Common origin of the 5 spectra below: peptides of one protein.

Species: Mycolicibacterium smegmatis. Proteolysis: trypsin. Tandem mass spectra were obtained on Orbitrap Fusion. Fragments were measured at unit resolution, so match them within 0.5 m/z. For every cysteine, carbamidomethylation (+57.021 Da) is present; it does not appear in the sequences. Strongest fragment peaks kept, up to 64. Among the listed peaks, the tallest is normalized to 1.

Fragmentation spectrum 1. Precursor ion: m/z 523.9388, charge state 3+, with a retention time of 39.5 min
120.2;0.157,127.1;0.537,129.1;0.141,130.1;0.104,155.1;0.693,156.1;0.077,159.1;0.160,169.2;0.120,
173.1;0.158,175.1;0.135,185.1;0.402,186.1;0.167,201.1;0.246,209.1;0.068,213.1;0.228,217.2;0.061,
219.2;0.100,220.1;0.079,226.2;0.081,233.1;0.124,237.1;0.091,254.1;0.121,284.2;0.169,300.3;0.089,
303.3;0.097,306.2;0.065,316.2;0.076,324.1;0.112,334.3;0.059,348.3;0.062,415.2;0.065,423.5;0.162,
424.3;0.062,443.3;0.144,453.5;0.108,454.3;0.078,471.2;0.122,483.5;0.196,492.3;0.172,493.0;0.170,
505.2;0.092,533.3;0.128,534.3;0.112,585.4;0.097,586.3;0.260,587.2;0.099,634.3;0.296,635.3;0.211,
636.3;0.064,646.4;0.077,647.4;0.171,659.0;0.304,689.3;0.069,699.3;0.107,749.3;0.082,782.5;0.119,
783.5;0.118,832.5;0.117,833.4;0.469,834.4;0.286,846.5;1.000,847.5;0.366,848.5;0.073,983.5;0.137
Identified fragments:
- 175.1: y1
- 533.3: y5
- 634.3: y6
- 749.3: y7
- 846.5: y8
- 983.5: y9
- 492.3: y9^2+
- 585.4: y11^2+
- 659.0: y12^2+
- 505.2: y14^3+
- 155.1: b2
- 254.1: b3
- 689.3: b14-H2O^2+
- 127.1: a2
- 226.2: a3
- 120.2: imm F
- 847.5: y8 M+1
Proposed peptides:
1. GPVFSVHPDTGTVTR, 99%

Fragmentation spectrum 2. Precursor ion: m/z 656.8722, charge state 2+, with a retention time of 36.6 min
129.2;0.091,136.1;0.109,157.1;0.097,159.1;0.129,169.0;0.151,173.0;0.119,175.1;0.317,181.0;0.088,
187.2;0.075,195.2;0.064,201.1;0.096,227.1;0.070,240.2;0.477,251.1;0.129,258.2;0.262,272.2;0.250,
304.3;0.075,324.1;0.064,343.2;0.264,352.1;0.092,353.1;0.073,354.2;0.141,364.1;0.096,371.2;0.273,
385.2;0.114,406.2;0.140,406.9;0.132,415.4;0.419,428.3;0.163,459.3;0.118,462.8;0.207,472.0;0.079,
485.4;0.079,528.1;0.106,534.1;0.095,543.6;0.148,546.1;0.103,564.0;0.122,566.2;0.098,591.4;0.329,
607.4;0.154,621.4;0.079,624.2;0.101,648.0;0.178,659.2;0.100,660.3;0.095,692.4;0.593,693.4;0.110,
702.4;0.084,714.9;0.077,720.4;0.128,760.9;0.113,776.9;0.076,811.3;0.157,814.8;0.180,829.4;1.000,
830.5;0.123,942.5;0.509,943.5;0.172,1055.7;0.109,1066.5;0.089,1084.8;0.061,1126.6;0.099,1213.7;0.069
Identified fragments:
- 175.1: y1
- 591.4: y5
- 692.4: y6
- 829.4: y7
- 415.4: y7^2+
- 942.5: y8
- 1055.7: y9
- 1126.6: y10
- 564.0: y10^2+
- 1213.7: y11
- 607.4: y11^2+
- 187.2: b2
- 258.2: b3
- 621.4: b6
- 157.1: y1-H2O
- 240.2: b3-H2O
- 159.1: a2
- 343.2: a4
- 354.2: y3-NH3 or b4-NH3
- 371.2: y3 or b4
- 648.0: parent-H2O^2+
- 136.1: imm Y
- 693.4: y6 M+1
- 830.5: y7 M+1
- 943.5: y8 M+1
Proposed peptides:
1. VSAILHTGYPVR, 99%

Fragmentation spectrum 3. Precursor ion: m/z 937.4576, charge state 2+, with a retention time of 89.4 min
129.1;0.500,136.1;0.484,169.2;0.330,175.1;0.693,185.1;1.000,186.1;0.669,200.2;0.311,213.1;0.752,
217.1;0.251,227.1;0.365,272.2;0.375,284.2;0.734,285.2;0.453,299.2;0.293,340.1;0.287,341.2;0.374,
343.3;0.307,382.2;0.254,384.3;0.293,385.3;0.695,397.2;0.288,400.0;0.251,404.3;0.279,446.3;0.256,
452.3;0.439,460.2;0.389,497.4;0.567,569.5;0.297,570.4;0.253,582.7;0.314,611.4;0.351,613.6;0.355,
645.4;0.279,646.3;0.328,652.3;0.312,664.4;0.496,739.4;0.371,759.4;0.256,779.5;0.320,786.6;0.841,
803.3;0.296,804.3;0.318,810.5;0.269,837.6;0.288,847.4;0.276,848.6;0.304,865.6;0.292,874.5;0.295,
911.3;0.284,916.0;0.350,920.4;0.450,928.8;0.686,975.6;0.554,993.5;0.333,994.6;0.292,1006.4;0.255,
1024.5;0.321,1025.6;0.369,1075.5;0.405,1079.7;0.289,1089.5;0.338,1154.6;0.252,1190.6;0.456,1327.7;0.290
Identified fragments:
- 175.1: y1
- 272.2: y2
- 385.3: y3
- 847.4: y7
- 1075.5: y9
- 1190.6: y10
- 1327.7: y11
- 664.4: y11^2+
- 786.6: y13^2+
- 759.4: y6-NH3
- 382.2: b4-H2O
- 928.8: parent-H2O^2+
- 136.1: imm Y
Proposed peptides:
1. NSTPFHDLDAYLDLPR, 99%

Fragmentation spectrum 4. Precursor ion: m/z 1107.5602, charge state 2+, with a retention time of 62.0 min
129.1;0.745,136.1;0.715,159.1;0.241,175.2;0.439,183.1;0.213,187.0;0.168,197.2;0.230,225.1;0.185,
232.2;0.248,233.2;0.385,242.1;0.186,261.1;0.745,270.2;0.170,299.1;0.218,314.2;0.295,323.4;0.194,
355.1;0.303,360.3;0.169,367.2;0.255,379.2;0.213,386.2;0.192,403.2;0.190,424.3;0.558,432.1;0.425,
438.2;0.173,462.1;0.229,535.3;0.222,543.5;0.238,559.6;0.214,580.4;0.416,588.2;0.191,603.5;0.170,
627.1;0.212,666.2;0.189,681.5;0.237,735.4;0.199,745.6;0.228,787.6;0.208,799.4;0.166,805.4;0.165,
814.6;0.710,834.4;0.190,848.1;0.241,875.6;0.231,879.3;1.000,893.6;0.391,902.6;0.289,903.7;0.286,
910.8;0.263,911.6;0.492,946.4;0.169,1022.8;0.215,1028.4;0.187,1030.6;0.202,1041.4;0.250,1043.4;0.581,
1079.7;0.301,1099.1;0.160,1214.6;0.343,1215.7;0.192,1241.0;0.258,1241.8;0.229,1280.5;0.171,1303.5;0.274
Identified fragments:
- 355.1: y3
- 580.4: y5
- 681.5: y6
- 893.6: y8
- 1079.7: y9
- 814.6: y14^2+
- 261.1: b2
- 424.3: b3
- 129.1: y1-H2O
- 875.6: y8-H2O
- 233.2: a2
- 136.1: imm Y
- 159.1: imm W
Proposed peptides:
1. FLYYPAENHWVLTPQHAK, 99%

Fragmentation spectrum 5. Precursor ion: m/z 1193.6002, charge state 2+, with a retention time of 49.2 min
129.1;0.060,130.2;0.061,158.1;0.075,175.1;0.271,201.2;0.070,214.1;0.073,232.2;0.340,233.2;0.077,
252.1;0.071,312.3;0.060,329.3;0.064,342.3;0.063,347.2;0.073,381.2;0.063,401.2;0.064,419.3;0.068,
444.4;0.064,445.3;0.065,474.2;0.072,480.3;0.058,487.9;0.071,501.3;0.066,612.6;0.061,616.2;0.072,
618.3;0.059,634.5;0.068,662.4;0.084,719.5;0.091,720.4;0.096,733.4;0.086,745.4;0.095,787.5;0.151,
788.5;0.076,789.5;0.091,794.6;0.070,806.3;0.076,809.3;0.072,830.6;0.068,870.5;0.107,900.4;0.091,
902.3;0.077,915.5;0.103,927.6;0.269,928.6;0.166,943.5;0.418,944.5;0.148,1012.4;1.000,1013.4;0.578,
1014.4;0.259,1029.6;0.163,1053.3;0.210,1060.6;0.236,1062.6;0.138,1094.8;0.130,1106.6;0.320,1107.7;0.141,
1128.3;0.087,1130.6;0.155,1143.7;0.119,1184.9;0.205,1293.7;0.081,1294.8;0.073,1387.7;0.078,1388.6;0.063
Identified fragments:
- 175.1: y1
- 789.5: y9
- 943.5: y11
- 1143.7: y13
- 1387.7: y15
- 927.6: y19^2+
- 1053.3: y22^2+
- 419.3: b4
- 662.4: b7
- 733.4: b8
- 870.5: b9
- 1130.6: b11
- 1106.6: b24^2+
- 158.1: y1-NH3
- 1128.3: y24-H2O^2+
- 401.2: b4-H2O
- 634.5: a7
- 1184.9: parent-H2O^2+
- 944.5: y11 M+1
- 1388.6: y15 M+1
Proposed peptides:
1. LPAHGGEAHEMLSLPGGVSAAASAR, 99%

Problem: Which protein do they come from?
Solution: Peptidase S9, prolyl oligopeptidase (MSMEG_4633, A0R158).

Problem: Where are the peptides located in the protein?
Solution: NSTPFHDLDAYLDLPR (2-17), LPAHGGEAHEMLSLPGGVSAAASAR (101-125), VSAILHTGYPVR (158-169), GPVFSVHPDTGTVTR (329-343), FLYYPAENHWVLTPQHAK (620-637).

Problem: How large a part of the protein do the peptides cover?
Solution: 86 of 663 amino acid residues (13%).